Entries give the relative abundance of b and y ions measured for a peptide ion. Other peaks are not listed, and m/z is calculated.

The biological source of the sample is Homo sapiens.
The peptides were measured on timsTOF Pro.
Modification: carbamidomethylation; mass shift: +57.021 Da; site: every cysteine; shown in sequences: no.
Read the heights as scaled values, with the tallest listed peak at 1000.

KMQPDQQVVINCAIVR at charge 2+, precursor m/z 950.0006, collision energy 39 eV
388.201=1000 b(3)+
600.281=569 b(5)+
732.382=908 y(6)+
845.466=138 y(7)+
944.535=615 y(8)+
955.467=523 b(8)+
1043.603=539 y(9)+
1414.747=754 y(12)+
1511.800=861 y(13)+
1639.858=138 y(14)+

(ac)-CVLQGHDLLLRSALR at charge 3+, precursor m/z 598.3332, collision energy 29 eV
301.690=681 y(5)++
600.281=1000 b(5)+
602.373=319 y(5)+
715.457=319 y(6)+
746.441=580 y(13)++
828.541=667 y(7)+
852.367=145 b(7)+
965.451=449 b(8)+
1078.535=957 b(9)+
1191.619=406 b(10)+

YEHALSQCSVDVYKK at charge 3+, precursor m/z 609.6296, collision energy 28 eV
275.208=196 y(2)+
293.113=527 b(2)+
415.196=1000 b(7)++
419.737=439 y(7)++
430.172=507 b(3)+
438.271=703 y(3)+
495.211=655 b(8)++
499.752=541 y(8)++
501.209=135 b(4)+
537.340=291 y(4)+
607.298=507 y(10)++
614.293=358 b(5)+
645.775=196 b(11)++
652.366=432 y(5)+
663.840=324 y(11)++
699.358=230 y(12)++
701.325=142 b(6)+
751.435=426 y(6)+
838.467=74 y(7)+
998.498=284 y(8)+
1076.447=162 b(9)+
1175.515=318 b(10)+
1213.588=284 y(10)+
1389.610=61 b(12)+

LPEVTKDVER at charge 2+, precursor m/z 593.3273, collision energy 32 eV
340.187=1000 b(3)+
403.230=737 y(3)+
439.255=776 b(4)+
518.257=276 y(4)+
646.352=579 y(5)+
668.398=118 b(6)+
747.400=763 y(6)+
846.468=526 y(7)+
975.511=408 y(8)+
1072.563=724 y(9)+

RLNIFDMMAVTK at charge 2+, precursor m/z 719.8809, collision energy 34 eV
248.160=385 y(2)+
347.229=539 y(3)+
497.319=359 b(4)+
549.307=1000 y(5)+
644.388=397 b(5)+
680.347=564 y(6)+
759.415=359 b(6)+
795.374=282 y(7)+
890.455=667 b(7)+
942.442=410 y(8)+
1021.496=744 b(8)+
1092.533=731 b(9)+
1191.601=500 b(10)+
1292.649=526 b(11)+

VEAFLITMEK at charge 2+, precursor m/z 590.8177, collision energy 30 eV
229.118=878 b(2)+
300.155=634 b(3)+
407.196=268 y(3)+
508.244=841 y(4)+
560.308=317 b(5)+
621.328=780 y(5)+
673.392=756 b(6)+
734.412=768 y(6)+
881.480=281 y(7)+
952.517=1000 y(8)+
1081.560=110 y(9)+

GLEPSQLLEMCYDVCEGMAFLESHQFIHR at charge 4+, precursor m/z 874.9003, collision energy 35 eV
312.178=703 y(2)+
397.208=369 b(4)+
572.330=478 y(4)+
583.807=541 y(9)++
612.299=450 b(6)+
657.341=207 y(10)++
692.860=315 y(11)++
700.389=90 y(5)+
725.383=378 b(7)+
758.380=712 y(12)++
786.891=748 y(13)++
837.448=378 y(6)+
838.467=189 b(8)+
851.412=450 y(14)++
924.480=324 y(7)+
931.427=1000 y(15)++
967.509=108 b(9)+
980.961=216 y(16)++
1038.475=351 y(17)++
1098.550=81 b(10)+
1120.007=342 y(18)++
1166.607=189 y(9)+
1200.022=333 y(19)++
1258.581=90 b(11)+
1265.542=406 y(20)++
1313.675=378 y(10)+
1330.063=378 y(21)++
1386.605=387 y(22)++
1421.644=81 b(12)+
1443.148=243 y(23)++
1536.666=406 b(26)++
1536.671=946 b(13)+
1550.693=90 y(25)++
1572.774=369 y(13)+

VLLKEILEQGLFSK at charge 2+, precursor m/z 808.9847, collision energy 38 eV
326.244=623 b(3)+
381.213=434 y(3)+
551.319=585 y(5)+
583.381=1000 b(5)+
679.377=830 y(6)+
696.465=792 b(6)+
808.420=170 y(7)+
809.549=812 b(7)+
921.504=415 y(8)+
1034.588=396 y(9)+
1123.672=490 b(10)+
1163.631=509 y(10)+
1236.756=208 b(11)+
1291.726=472 y(11)+
1383.825=453 b(12)+
1404.810=434 y(12)+